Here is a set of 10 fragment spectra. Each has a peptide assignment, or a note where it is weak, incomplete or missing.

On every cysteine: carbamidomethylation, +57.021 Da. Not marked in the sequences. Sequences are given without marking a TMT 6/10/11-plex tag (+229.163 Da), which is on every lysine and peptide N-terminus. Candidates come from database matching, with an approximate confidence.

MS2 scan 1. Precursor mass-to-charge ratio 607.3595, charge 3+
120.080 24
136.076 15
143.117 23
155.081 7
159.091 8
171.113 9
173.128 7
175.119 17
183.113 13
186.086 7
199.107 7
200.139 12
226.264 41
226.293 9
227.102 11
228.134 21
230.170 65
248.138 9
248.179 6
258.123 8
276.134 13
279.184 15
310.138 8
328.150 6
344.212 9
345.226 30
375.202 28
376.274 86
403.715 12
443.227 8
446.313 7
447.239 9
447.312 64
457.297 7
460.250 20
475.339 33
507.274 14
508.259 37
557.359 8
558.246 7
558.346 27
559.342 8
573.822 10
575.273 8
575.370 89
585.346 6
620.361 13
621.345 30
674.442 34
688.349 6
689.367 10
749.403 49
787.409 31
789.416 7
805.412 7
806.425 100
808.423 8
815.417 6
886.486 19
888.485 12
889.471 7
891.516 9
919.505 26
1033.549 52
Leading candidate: N(deam)YIQGINLVQAK [0.60] or NYIQ(deam)GINLVQAK [0.35]
Measured neutral mass: 1819.057 Da
Fragment matches for the leading candidate:
136.076,imm. Y
143.117,int. GI-CO
171.113,int. GI
186.086,int. QG
200.139,int. IN-CO
228.134,int. IN
230.170,cleaved tag
376.274,y1
447.312,y2
508.259,b2
557.359,y3-H2O
558.346,y3-NH3
575.370,y3
621.345,b3
674.442,y4
749.403,b4
806.425,b5
891.516,a6
919.505,b6
1033.549,b7

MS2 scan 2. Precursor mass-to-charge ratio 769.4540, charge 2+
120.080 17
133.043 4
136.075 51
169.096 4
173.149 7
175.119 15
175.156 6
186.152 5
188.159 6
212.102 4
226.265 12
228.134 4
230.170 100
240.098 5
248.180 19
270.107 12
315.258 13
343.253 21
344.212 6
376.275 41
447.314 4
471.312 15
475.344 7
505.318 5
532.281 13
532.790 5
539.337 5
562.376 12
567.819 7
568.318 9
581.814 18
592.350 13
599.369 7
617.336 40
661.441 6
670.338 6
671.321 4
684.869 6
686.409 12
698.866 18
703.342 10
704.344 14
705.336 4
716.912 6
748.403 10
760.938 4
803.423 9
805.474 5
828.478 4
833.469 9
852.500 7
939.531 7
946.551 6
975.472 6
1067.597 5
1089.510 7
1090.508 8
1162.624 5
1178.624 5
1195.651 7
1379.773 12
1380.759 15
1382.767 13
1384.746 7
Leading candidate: LQQSFLSEK [0.99]
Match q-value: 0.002; Measured neutral mass: 1536.893 Da
Fragment matches:
120.080,imm. F
230.170,cleaved tag
315.258,a1
343.253,b1
344.212,y4-H2O++
376.275,y1
471.312,b2
505.318,y2
592.350,y3
599.369,b3
686.409,b4
760.938,prec-NH3++
805.474,a5
833.469,b5
852.500,y5
939.531,y6
946.551,b6
1067.597,y7
1162.624,b8
1178.624,y8-NH3
1195.651,y8

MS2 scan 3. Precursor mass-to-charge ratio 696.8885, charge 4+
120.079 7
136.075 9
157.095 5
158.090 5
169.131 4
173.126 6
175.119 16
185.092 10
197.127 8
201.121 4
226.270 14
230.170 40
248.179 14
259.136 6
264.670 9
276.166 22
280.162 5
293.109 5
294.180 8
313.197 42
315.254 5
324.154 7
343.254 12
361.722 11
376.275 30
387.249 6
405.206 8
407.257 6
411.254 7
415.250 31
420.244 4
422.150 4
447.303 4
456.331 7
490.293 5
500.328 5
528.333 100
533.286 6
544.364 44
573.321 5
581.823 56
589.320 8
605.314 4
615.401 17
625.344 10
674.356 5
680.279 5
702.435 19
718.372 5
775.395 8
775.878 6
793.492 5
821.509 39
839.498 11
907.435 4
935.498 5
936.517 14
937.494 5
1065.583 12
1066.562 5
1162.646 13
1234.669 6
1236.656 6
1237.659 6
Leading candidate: NALPPVLTTVN(deam)GQSPPEHSAPAK [0.85] or NALPPVLTTVNGQ(deam)SPPEHSAPAK [0.10]
Measured neutral mass: 2783.525 Da
Fragment matches for the leading candidate:
157.095,int. SP-CO
169.131,int. PV-CO
185.092,int. SP
197.127,int. PV
201.121,int. TV
230.170,cleaved tag
294.180,int. PPV
324.154,int. PPE
376.275,y1
387.249,a2
415.250,b2
420.244,y6++
528.333,b3
544.364,y3
581.823,y9++
615.401,y4
625.344,y10++
702.435,y5
775.395,y13++
821.509,b6
839.498,y6
1065.583,y8
1162.646,y9

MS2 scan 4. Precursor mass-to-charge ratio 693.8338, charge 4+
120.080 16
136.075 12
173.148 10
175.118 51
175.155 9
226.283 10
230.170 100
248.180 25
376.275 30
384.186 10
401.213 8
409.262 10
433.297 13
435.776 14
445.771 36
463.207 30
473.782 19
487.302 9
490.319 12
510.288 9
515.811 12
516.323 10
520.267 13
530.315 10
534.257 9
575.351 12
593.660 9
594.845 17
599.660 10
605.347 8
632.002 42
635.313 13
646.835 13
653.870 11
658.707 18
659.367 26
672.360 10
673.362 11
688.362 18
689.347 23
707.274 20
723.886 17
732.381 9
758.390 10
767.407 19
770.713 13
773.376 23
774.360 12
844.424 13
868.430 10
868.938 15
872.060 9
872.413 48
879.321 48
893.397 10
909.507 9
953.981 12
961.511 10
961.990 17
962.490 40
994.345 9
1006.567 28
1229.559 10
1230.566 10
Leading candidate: TKSDESGEEKN(deam)GDEDCQR [0.99]
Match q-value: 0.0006; Measured neutral mass: 2771.306 Da
Fragment matches:
175.118,y1
230.170,cleaved tag
445.771,b4++
463.207,y3
510.288,b5++
593.660,b10+++
632.002,b11+++
646.835,b8++
689.347,b13+++
707.274,y5
732.381,b14+++
770.713,b15+++
879.321,y7
994.345,y8

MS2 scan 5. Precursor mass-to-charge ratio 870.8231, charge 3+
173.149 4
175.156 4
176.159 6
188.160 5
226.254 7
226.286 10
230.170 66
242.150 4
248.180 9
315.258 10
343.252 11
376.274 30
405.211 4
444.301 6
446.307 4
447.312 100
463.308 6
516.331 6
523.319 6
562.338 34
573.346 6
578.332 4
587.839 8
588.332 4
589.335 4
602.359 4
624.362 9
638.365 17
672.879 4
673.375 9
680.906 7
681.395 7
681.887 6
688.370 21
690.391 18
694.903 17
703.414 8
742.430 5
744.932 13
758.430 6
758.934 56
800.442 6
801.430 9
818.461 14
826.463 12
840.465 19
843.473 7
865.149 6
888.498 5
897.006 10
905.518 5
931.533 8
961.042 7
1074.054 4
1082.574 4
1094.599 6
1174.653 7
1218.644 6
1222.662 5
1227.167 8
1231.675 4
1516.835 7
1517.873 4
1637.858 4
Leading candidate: LTEDKETLQYLQQN(deam)AK [0.99]
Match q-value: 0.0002; Measured neutral mass: 2609.447 Da
Fragment matches:
230.170,cleaved tag
242.150,int. LQ
315.258,a1
343.252,b1
376.274,y1
405.211,int. LQY
444.301,b2
447.312,y2
523.319,b5++
562.338,y3
573.346,b3
587.839,b6++
638.365,b7++
673.375,y4-NH3
688.370,b4
690.391,y4
694.903,b8++
758.934,b9++
801.430,y5-NH3
818.461,y5
840.465,b10++
865.149,prec-NH3+++
888.498,b11-NH3++
897.006,b11++
931.533,y6
961.042,b12++
1074.054,b14-NH3++
1082.574,b14++
1094.599,y7
1174.653,b6
1222.662,y8
1516.835,b9

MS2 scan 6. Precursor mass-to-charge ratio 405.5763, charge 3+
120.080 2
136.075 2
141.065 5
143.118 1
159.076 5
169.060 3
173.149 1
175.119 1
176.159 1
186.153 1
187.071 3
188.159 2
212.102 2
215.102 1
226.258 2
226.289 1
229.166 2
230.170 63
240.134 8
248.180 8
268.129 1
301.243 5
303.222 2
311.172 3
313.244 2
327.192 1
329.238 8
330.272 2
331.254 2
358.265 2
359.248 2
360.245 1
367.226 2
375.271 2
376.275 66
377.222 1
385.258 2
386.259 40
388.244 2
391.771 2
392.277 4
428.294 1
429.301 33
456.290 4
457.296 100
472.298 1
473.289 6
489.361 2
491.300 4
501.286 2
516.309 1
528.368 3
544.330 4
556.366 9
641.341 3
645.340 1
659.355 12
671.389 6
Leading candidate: VGAVDAD(-h2o)K [0.70] or VGAVD(-h2o)ADK [0.15] or anything else [0.15]
Measured neutral mass: 1213.707 Da
Fragment matches for the leading candidate:
141.065,int. AD(-h2o)-CO
159.076,int. DA-CO
169.060,int. AD(-h2o)
187.071,int. DA
215.102,int. VD
230.170,cleaved tag
301.243,a1
329.238,b1
358.265,a2
359.248,y1-NH3
376.275,y1
386.259,b2
429.301,a3
457.296,b3
473.289,y2
528.368,a4
544.330,y3
556.366,b4
641.341,y4-H2O
659.355,y4
671.389,b5

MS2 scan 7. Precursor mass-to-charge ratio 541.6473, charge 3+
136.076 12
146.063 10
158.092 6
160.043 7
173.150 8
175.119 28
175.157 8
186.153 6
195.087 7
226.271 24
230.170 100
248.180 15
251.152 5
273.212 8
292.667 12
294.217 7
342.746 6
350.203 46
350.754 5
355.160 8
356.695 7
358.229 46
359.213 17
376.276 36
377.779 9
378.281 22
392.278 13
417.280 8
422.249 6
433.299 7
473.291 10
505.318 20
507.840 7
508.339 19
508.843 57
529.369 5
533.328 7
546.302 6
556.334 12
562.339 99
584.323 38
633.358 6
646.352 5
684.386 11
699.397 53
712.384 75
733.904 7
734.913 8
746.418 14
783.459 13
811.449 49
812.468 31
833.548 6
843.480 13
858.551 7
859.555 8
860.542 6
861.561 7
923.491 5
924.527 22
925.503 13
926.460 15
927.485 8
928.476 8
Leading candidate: QPQ(deam)QVIHGEK [0.95]
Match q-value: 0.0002; Measured neutral mass: 1621.920 Da
Fragment matches:
195.087,int. HG
230.170,cleaved tag
251.152,int. IH
350.203,y4++
355.160,int. PQ(deam)Q
358.229,b1
376.276,y1
505.318,y2
556.334,a3
562.339,y3
584.323,b3
633.358,y9++
684.386,a4
699.397,y4
712.384,b4
783.459,a5
811.449,b5
924.527,b6

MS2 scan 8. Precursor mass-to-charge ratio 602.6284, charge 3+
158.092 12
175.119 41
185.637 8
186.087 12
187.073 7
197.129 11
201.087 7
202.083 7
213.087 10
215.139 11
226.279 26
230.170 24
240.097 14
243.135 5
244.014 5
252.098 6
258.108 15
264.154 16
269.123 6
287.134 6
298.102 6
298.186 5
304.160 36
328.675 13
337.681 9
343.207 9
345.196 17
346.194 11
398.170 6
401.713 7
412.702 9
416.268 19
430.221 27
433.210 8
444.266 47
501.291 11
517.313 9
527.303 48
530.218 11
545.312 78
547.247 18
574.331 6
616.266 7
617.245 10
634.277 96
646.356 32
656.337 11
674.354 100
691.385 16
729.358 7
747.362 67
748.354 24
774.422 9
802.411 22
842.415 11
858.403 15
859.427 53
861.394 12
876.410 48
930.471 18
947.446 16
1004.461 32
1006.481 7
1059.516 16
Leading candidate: S(fo)VTEQGAELSNEER [0.90]
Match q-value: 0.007; Measured neutral mass: 1804.863 Da
Fragment matches:
158.092,y1-NH3
175.119,y1
186.087,int. QG
201.087,int. AE
202.083,int. SN
215.139,int. EL-CO
230.170,cleaved tag
240.097,int. EQ-H2O
243.135,int. EL
258.108,int. EQ
287.134,y2-NH3
304.160,y2
345.196,b1
416.268,a2
444.266,b2
517.313,a3
527.303,b3-H2O
530.218,y4-NH3
545.312,b3
547.247,y4
616.266,y5-H2O
617.245,y5-NH3
634.277,y5
646.356,a4
656.337,b4-H2O
674.354,b4
729.358,y6-H2O
747.362,y6
774.422,a5
802.411,b5
842.415,b6-NH3
858.403,y7-H2O
859.427,b6
876.410,y7
930.471,b7
947.446,y8
1004.461,y9
1059.516,b8

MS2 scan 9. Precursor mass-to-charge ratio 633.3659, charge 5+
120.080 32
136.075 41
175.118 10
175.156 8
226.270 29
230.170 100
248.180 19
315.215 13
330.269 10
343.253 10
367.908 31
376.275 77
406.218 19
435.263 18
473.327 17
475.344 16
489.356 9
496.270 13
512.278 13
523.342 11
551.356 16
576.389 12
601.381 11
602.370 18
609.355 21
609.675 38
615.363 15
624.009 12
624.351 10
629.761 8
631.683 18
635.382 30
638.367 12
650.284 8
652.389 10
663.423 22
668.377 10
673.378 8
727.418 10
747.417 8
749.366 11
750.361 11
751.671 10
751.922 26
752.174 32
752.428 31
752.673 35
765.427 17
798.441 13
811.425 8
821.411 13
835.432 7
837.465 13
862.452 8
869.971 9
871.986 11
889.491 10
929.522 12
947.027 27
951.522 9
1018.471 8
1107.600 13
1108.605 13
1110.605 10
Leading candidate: ITGTYFKPSLYESDKDRPK via the M+1 peak [0.99]
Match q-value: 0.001; Measured neutral mass: 3161.793 Da (M+1 peak)
Fragment matches:
120.080,imm. F
136.075,imm. Y
230.170,cleaved tag
315.215,y3++
343.253,b1
367.908,y5+++
376.275,y1
435.263,y7+++
473.327,y2
551.356,y5++
602.370,b4
629.761,prec-NH3^5
631.683,y12+++
635.382,b7++
652.389,y7++
727.418,b9++
747.417,b5-H2O
765.427,b5
798.441,y9++
889.491,y11-H2O++
929.522,b18+++
947.027,y12++

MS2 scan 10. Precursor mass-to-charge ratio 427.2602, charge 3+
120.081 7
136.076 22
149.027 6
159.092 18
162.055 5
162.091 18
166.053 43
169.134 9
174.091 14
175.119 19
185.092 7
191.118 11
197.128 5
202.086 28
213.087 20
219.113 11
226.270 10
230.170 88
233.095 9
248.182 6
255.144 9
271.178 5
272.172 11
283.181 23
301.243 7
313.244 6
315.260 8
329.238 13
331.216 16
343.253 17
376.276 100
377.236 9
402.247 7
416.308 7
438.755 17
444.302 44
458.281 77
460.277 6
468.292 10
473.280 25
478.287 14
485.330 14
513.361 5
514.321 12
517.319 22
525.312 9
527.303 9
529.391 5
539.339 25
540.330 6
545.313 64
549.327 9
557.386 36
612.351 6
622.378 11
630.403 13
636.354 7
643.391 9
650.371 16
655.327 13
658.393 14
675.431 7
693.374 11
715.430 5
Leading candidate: LDSLT(-h2o)YK [0.90]
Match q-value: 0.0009; Measured neutral mass: 1278.759 Da
Fragment matches:
136.076,imm. Y
230.170,cleaved tag
315.260,a1
343.253,b1
376.276,y1
458.281,b2
517.319,a3
527.303,b3-H2O
539.339,y2
545.313,b3
622.378,y3
630.403,a4
658.393,b4

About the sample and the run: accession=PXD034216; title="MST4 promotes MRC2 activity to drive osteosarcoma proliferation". Taxonomy: Homo sapiens. Recorded for this sample: strain: SaOS-2; material: osteosarcoma cells; tmt mix: MST4 overexpression and empty vector control, three replicates each. Protein cleavage by trypsin. Acquisition details: instrument Orbitrap Fusion, fragmentation HCD.